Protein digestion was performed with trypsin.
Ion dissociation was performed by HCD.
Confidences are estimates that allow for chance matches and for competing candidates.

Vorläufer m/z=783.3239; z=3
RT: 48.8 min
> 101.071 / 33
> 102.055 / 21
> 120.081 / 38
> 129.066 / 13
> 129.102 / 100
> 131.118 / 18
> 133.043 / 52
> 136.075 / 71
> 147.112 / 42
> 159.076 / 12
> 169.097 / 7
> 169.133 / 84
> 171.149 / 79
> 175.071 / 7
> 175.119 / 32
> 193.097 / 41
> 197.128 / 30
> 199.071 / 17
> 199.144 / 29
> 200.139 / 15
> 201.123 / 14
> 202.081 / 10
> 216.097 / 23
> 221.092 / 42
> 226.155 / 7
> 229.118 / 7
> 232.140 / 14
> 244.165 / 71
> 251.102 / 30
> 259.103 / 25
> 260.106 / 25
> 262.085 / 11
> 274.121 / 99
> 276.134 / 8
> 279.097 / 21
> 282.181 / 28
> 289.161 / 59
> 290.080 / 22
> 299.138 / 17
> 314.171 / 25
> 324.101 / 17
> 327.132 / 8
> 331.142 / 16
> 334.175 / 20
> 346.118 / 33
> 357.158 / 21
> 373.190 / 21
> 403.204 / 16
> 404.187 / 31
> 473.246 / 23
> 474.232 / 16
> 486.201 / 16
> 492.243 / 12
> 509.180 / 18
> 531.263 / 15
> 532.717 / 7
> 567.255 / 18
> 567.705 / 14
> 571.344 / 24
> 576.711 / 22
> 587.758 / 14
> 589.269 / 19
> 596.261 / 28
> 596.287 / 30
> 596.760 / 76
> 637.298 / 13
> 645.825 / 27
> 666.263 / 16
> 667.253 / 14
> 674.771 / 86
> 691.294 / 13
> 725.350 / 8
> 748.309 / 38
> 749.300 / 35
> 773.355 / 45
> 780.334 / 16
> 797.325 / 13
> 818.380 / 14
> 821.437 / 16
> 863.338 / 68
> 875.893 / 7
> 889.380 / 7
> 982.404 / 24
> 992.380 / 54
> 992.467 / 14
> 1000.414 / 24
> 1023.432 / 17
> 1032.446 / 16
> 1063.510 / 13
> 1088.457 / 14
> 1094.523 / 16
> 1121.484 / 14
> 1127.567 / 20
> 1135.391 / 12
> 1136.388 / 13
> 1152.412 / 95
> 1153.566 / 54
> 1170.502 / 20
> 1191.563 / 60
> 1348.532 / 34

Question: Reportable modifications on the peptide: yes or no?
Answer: Yes. To report: carbamidomethylation on C7, carbamidomethylation on C12, deamidation on N14 and carbamidomethylation on C16.

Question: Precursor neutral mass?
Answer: 2346.950 Da [(m/z − 1.00728) × 3].

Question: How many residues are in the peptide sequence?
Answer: 21 residues.

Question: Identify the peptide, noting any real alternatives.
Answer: GYIGTYC[Carbamidomethyl]GQPVC[Carbamidomethyl]EN[Deamidated]GC[Carbamidomethyl]QNGGR
Chance of being right: 99%

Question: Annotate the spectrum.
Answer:
- imm Q, 101.07
- imm E, 102.06
- imm C(cam), 133.04
- imm Y, 136.08
- y1, 175.12
- a2, 193.10
- b2, 221.09
- y2, 232.14
- y3, 289.16
- b3, 334.18
- int. C[Carbamidomethyl]GQ, 346.12
- int. PVC[Carbamidomethyl], 357.16
- b4-18, 373.19
- y4, 403.20
- b5-18, 474.23
- int. PVC[Carbamidomethyl]E, 486.20
- b5, 492.24
- int. YC[Carbamidomethyl]GQ, 509.18
- y5, 531.26
- y10-18(2+), 567.71
- y10(2+), 576.71
- b6-18, 637.30
- y12-17(2+), 666.26
- y12(2+), 674.77
- y6, 691.29
- y7, 748.31
- b7-18, 797.33
- y8, 863.34
- b9-18, 982.40
- y9, 992.38
- b9, 1000.41
- y10-17, 1135.39
- y10-17 isotope, 1136.39
- y10, 1152.41
- y12, 1348.53

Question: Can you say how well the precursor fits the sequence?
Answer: Expected m/z 783.3211; deviation +3.5 ppm.

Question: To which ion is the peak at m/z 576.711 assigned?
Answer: The m/z 576.711 peak is y10(2+), meaning the last 10 residues (CENGCQNGGR), charge 2+.

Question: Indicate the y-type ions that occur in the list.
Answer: y1, y2, y3, y4, y5, y6, y7, y8, y9, y10 and y12.

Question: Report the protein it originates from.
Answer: Fibrillin-2 (FBN2, P35556), residues 169 to 189.